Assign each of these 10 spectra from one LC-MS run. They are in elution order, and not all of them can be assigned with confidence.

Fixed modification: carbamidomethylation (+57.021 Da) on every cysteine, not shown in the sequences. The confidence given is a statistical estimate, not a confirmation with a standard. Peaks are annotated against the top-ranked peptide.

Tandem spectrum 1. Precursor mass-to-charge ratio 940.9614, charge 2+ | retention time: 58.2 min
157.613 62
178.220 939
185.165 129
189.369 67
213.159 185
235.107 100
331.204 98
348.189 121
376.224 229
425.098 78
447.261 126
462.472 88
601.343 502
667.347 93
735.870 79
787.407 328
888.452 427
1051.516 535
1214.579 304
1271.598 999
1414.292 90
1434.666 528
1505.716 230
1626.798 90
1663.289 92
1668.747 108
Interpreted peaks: a2 at 185.165, b2 at 213.159, internal-YA at 235.107, b3 at 376.224, b4 at 447.261, y4 at 601.343, b6 at 667.347, y6 at 787.407, y7 at 888.452, y8 at 1051.516, y9 at 1214.579, y10 at 1271.598, y11 at 1434.666, y12 at 1505.716, y13 at 1668.747
Shortlist:
1) VLYAYGYYTGEPSK(gg)R (prob. 99%)
Bonds covered: 9 of 14
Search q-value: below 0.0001
Neutral mass: 1879.908 Da

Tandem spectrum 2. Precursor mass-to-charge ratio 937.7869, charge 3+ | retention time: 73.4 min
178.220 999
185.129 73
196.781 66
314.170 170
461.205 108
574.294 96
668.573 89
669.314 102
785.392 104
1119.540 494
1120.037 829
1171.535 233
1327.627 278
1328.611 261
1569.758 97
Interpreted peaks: b2 at 185.129, b3 at 314.170, b5 at 574.294, y13²⁺ at 785.392, y21²⁺ at 1119.540, y21²⁺ iso1 at 1120.037, y10 at 1171.535, y12 at 1327.627, y13 at 1569.758
Shortlist:
1) IAELM(ox)PGASGAEVK(gg)GVCTEAGMYALR (prob. 60%)
Neutral mass: 2810.339 Da

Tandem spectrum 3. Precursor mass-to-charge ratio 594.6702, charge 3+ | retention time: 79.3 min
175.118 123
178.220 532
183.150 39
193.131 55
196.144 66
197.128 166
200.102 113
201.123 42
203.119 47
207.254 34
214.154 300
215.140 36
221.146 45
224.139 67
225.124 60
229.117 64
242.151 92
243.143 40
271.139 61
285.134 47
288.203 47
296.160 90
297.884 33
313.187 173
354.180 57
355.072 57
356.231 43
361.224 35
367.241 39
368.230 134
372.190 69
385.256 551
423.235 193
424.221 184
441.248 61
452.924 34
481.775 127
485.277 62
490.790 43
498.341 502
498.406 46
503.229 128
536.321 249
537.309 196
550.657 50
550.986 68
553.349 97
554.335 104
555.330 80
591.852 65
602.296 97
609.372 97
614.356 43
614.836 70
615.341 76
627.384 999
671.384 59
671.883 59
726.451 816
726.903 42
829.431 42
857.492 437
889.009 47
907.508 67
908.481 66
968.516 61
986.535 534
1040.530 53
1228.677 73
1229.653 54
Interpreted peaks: y1 at 175.118, y3²⁺ at 193.131, internal-AQ at 200.102, internal-VE-CO at 201.123, a2 at 214.154, b2-H2O at 224.139, b2-NH3 at 225.124, internal-VE at 229.117, b2 at 242.151, y2 at 288.203, b3-NH3 at 296.160, b3 at 313.187, internal-K(gg)E-H2O at 354.180, internal-IK(gg) at 356.231, y3-NH3 at 368.230, internal-K(gg)E at 372.190, y3 at 385.256, b4-H2O at 423.235, b4-NH3 at 424.221, b4 at 441.248, y4 at 498.341, internal-K(gg)EM at 503.229, b5-H2O at 536.321, b5-NH3 at 537.309, b5 at 554.335, internal-AQIK(gg) at 555.330, internal-K(gg)EMV at 602.296, y5-H2O at 609.372, y9²⁺ at 614.836, y9²⁺ iso1 at 615.341, y5 at 627.384, y10²⁺ at 671.384, y10²⁺ iso1 at 671.883, y6 at 726.451, y11-NH3²⁺ at 726.903, y7 at 857.492, b7-H2O at 907.508, b7-NH3 at 908.481, y8-H2O at 968.516, y8 at 986.535, y9 at 1228.677
Shortlist:
1) QLAQIK(gg)EMVELPLR (prob. 99%)
Bonds covered: 12 of 13
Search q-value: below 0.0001
Neutral mass: 1780.989 Da

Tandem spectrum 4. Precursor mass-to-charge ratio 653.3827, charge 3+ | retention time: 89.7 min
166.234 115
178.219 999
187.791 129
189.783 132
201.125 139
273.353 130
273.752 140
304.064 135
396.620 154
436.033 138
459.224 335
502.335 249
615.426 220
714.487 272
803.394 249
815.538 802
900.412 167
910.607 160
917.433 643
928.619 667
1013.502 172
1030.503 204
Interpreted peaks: internal-TV at 201.125, y3 at 502.335, y4 at 615.426, y5 at 714.487, b7 at 803.394, y6 at 815.538, b8-NH3 at 900.412, y7-H2O at 910.607, b8 at 917.433, y7 at 928.619, b9-NH3 at 1013.502
Shortlist:
1) IPVDTYNNILTVLK(gg)LK (prob. 90%)
Bonds covered: 7 of 15
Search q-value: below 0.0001
Neutral mass: 1957.126 Da

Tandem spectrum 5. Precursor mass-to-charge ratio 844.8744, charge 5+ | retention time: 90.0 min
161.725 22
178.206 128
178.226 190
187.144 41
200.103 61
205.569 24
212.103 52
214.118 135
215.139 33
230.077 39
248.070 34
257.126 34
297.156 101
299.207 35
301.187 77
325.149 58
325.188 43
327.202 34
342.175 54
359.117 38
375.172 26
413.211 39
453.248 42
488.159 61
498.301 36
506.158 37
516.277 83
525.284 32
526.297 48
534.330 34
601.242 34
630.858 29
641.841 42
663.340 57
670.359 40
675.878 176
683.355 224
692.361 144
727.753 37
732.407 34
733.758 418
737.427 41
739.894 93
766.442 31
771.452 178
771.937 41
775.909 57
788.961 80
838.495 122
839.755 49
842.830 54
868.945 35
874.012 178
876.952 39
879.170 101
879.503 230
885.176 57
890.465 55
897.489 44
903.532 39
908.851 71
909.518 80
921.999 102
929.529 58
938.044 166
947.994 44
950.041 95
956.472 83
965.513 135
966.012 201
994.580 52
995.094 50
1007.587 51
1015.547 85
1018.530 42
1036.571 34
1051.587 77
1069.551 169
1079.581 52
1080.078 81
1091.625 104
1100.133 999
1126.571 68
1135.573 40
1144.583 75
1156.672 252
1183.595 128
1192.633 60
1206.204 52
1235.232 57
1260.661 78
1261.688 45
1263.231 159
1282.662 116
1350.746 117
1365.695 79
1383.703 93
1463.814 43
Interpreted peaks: internal-TI-CO at 187.144, internal-AQ at 200.103, internal-PN at 212.103, internal-GGV at 214.118, internal-TI at 215.139, b2 at 230.077, internal-AQG at 257.126, y3 at 301.187, internal-LPN at 325.188, internal-LGGV at 327.202, internal-QGGV at 342.175, b3 at 359.117, internal-PNIQ at 453.248, b4 at 488.159, y4-NH3 at 526.297, b5 at 601.242, b12²⁺ at 641.841, y11²⁺ at 675.878, b13-H2O²⁺ at 683.355, b13²⁺ at 692.361, y19³⁺ at 733.758, b14-H2O²⁺ at 739.894, y20³⁺ at 771.452, b15-NH3²⁺ at 775.909, y13²⁺ at 788.961, y14²⁺ at 838.495, y15²⁺ at 874.012, b17²⁺ at 876.952, y24³⁺ at 885.176, y25³⁺ at 908.851, y16-NH3²⁺ at 929.529, y16²⁺ at 938.044, b8 at 956.472, y17²⁺ at 994.580, b9 at 1069.551, y19-NH3²⁺ at 1091.625, y19²⁺ at 1100.133, b10 at 1126.571, y20²⁺ at 1156.672, b11 at 1183.595, y21²⁺ at 1206.204, y23²⁺ at 1263.231, b12 at 1282.662, y11 at 1350.746, b13-H2O at 1365.695, b13 at 1383.703, y12 at 1463.814
Shortlist:
1) NDEELNKLLGGVTIAQGGVLPNIQAVLLPKKTESHK(gg)PGK (prob. 50%)
2) NDEELNKLLGGVTIAQGGVLPNIQAVLLPKK(gg)TESHKPGK (prob. 25%)
3) NDEELNKLLGGVTIAQGGVLPNIQAVLLPK(gg)KTESHKPGK (prob. 15%)
Same sequence; the site is what is uncertain.
Neutral mass: 4219.336 Da

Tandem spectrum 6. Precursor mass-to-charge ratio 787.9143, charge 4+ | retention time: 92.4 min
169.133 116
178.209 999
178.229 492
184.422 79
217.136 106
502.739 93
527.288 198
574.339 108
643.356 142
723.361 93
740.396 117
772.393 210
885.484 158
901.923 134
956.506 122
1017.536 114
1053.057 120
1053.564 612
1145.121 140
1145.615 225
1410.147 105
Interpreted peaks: a2 at 217.136, y8²⁺ at 527.288, y4 at 643.356, y5 at 772.393, y6 at 885.484, y7 at 956.506, y16²⁺ at 1017.536, y17²⁺ at 1053.057, y8 at 1053.564, y19²⁺ at 1145.121, y19²⁺ iso1 at 1145.615
Shortlist:
1) LMNETTAVALAYGIYKQDLPALEEK(gg)PR (prob. 90%)
Bonds covered: 8 of 26
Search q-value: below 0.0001
Neutral mass: 3147.628 Da

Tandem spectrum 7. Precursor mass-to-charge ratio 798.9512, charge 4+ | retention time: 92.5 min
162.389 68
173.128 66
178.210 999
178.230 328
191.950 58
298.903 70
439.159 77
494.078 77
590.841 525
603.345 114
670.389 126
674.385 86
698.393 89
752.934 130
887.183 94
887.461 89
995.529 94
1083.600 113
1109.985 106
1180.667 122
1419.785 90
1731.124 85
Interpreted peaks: y14²⁺ at 590.841, y7 at 603.345, b6 at 670.389, y8 at 674.385, y18²⁺ at 752.934, b9 at 995.529, y13 at 1083.600, y14 at 1180.667, b13 at 1419.785
Shortlist:
1) VGK(gg)AVTPPMPLLTPATPGGLPPAAAVAAAAATAK (prob. 60%)
Neutral mass: 3191.776 Da

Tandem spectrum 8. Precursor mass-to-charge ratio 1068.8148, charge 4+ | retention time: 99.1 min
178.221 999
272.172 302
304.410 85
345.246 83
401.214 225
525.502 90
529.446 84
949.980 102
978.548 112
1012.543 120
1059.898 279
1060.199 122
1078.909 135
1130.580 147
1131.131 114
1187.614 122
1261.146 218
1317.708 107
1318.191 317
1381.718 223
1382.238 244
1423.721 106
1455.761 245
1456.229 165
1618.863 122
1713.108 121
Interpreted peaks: y2 at 272.172, b3 at 401.214, y21²⁺ at 1187.614, y22²⁺ at 1261.146, y23²⁺ at 1317.708, y25²⁺ at 1381.718
Shortlist:
1) TGK(gg)PLSVELGPGIM(ox)GAIFDGIQRPLSDISSQTQSIYIPR (prob. 60%)
Neutral mass: 4271.230 Da

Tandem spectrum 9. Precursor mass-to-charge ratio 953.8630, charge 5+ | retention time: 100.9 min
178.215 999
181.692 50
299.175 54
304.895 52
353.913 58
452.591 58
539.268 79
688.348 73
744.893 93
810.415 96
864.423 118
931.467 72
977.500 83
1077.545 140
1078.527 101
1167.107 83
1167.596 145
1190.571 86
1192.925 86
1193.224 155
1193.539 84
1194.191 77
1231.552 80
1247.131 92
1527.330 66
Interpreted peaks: y9²⁺ at 539.268, y12²⁺ at 688.348, y13²⁺ at 744.893, y14²⁺ at 810.415, b7 at 864.423, b16²⁺ at 931.467, b8 at 977.500, y9 at 1077.545, y20-NH3²⁺ at 1193.539
Shortlist:
1) SK(gg)TYGNVLVLDGVIQCTERDEFSYQEMIANLPLCSHPNPR (prob. 60%)
Neutral mass: 4764.279 Da

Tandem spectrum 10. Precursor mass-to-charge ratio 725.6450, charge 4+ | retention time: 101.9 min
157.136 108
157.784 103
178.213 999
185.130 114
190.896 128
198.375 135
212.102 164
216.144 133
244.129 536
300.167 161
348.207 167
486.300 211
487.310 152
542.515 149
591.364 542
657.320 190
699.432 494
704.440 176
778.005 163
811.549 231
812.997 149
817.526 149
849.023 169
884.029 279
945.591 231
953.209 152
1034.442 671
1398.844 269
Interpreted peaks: internal-AI-CO at 157.136, internal-AI at 185.130, internal-NP at 212.102, b2 at 300.167, y5 at 591.364, b5 at 657.320, y12²⁺ at 699.432, y6 at 704.440, y14²⁺ at 812.997, y7 at 817.526, y16²⁺ at 884.029, y8 at 945.591, b8 at 1034.442
Shortlist:
1) GK(gg)EIDFDDVAAINPELLQLLPLHPK (prob. 90%)
Bonds covered: 10 of 24
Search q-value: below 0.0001
Neutral mass: 2898.551 Da

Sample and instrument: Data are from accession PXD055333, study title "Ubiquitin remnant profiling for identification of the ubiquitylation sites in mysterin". The sample under study is from Homo sapiens. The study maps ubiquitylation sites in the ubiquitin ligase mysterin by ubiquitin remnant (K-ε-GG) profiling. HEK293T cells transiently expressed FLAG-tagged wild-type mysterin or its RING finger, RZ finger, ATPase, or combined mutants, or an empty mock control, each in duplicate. HEK293T lysates trypsin-digested; K-ε-GG ubiquitin remnant peptides enriched (PTMScan kit); EASY-nLC 1200 C18 120-min gradient; Orbitrap Fusion Lumos DDA, HCD 30%. Conditions of this sample: strain: HEK293T; material: cells; genotype: mysterin wild type overexpression; extract: K-ε-GG ubiquitin remnant peptide enrichment. Digestion: trypsin. Note that the data were acquired on Orbitrap Fusion Lumos with HCD fragmentation.